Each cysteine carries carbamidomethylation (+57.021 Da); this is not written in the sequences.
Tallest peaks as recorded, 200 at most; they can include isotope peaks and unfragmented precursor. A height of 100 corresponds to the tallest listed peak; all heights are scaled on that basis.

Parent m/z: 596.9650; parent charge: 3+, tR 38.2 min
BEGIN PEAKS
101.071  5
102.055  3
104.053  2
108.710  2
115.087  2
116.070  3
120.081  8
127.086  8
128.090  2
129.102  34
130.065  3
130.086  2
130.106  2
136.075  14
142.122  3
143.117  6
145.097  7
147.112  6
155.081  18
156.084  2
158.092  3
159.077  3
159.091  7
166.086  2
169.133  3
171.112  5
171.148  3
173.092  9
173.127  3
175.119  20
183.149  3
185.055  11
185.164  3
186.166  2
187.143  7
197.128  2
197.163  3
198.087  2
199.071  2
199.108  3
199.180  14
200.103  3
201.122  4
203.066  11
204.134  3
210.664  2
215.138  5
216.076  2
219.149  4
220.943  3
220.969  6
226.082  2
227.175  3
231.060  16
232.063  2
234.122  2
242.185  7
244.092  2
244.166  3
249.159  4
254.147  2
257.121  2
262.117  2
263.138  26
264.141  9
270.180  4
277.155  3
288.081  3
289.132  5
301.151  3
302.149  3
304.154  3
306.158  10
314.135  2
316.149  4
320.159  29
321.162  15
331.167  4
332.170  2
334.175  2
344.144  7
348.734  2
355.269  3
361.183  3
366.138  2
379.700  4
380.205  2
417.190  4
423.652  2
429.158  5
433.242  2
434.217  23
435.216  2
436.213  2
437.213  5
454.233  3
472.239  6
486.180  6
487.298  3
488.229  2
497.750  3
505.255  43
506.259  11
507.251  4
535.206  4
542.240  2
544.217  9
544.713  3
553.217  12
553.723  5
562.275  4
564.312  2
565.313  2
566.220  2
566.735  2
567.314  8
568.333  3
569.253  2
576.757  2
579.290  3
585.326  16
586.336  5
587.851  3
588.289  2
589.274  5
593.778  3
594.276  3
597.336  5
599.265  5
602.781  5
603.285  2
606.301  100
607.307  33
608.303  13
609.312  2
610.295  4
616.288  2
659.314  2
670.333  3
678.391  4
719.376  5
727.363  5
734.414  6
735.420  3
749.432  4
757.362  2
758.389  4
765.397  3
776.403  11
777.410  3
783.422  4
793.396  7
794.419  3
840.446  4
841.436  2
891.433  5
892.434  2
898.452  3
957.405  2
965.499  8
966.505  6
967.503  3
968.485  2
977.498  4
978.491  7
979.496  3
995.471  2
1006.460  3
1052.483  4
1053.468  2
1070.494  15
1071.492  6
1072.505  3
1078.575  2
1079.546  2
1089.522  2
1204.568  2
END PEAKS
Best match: DDLKLPTDDGLTAQMR - 99%
Modified residues: none; Elemental formula: C74H125N21O28S; Monoisotopic mass: 1787.8724 Da; Mass error: +0.5 ppm; Explained intensity: 51%
Ions assigned: 101.07 = imm(Q), 104.05 = imm(M), 143.12 = internal-GL-CO, 145.10 = internal-TA-CO, 155.08 = internal-TA-H2O, 156.08 = internal-TA-H2O M+1, 158.09 = y1-NH3, 171.11 = internal-GL, 173.09 = internal-TA, 175.12 = y1, 187.14 = internal-LT-CO, 197.13 = internal-LT-H2O, 199.11 = internal-PT, 200.10 = internal-AQ, 203.07 = a2, 215.14 = internal-LT, 231.06 = b2, 232.06 = b2 M+1, 242.19 = internal-LK, 288.08 = internal-DDG, 289.13 = y2-NH3, 301.15 = internal-TAQ, 306.16 = y2, 314.14 = internal-PTD, 316.15 = a3, 344.14 = b3, 355.27 = internal-LKL, 379.70 = y7-H2O^2+, 380.21 = y7-H2O^2+ M+1, 417.19 = y3-NH3, 429.16 = internal-PTDD, 434.22 = y3, 435.22 = y3 M+1, 437.21 = y8-H2O^2+, 454.23 = b4-H2O, 472.24 = b4, 486.18 = internal-PTDDG, 488.23 = y4-NH3, 505.26 = y4, 506.26 = y4 M+1, 567.31 = b5-H2O, 585.33 = b5, 588.29 = y5-H2O, 589.27 = y5-NH3, 593.78 = y11-H2O^2+, 594.28 = y11-NH3^2+, 599.27 = internal-PTDDGL, 602.78 = y11^2+, 603.29 = y11^2+ M+1, 606.30 = y5, 607.31 = y5 M+1, 758.39 = y7-H2O, 776.40 = y7, 777.41 = y7 M+1, 783.42 = b7, 891.43 = y8, 892.43 = y8 M+1, 898.45 = b8, 995.47 = b9-H2O, 1006.46 = y9, 1052.48 = b10-H2O, 1053.47 = b10-NH3, 1070.49 = b10, 1071.49 = b10 M+1, 1072.51 = b10 M+2, 1204.57 = y11

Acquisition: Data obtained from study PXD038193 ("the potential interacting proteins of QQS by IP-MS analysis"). Derived from Arabidopsis thaliana. Experimental condition: material: anthers; time: flower stage 12-15; genotype: QQS overexpression (35S:QQS-GFP); extract: anti-GFP immunoprecipitation. Proteins were digested with trypsin. Setup: LTQ, HCD.